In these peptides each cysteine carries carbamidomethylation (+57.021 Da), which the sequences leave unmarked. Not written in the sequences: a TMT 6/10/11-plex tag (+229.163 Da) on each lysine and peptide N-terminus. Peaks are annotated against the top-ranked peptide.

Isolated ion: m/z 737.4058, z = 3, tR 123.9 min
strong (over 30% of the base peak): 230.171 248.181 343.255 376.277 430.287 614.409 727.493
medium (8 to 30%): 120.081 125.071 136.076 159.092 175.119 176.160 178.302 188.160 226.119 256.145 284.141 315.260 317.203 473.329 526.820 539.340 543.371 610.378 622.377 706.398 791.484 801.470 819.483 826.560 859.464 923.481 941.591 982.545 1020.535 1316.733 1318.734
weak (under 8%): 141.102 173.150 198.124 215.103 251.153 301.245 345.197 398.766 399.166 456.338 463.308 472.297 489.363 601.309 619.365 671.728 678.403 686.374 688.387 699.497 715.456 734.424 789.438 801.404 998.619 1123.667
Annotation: y1 (376.277); y2 (539.340); y3 (686.374); y4 (801.404); b1 (317.203); b2 (430.287); b3 (543.371); b4 (614.409); b5 (727.493); b6 (826.560); b7 (941.591); b8 (998.619); y3-CH4SO (622.377); y5-CH4SO (923.481); y6-CH4SO (1020.535); a5 (699.497); internal PWD (399.166); immonium Y (136.076); immonium W (159.092); intact tag (230.171)
Plausible peptides:
- SILALVDGQPWDM[+15.9949]YK - 99%
Modified residues: oxidation on M13
Formula: C96[13C]8H162N20[15N]2O28S
Precursor error: +4.4 ppm
Cleavages seen: 12 of 14
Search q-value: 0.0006
Source protein: Large ribosomal subunit protein mL39 (Mrpl39, Q9JKF7)
Position in protein: 100-114
Observed mass: 2209.196 Da

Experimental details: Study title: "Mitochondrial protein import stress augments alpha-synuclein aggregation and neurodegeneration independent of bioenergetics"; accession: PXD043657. The sample is from Mus musculus. Digestion: trypsin. The instrument in this experiment was Orbitrap Fusion Lumos.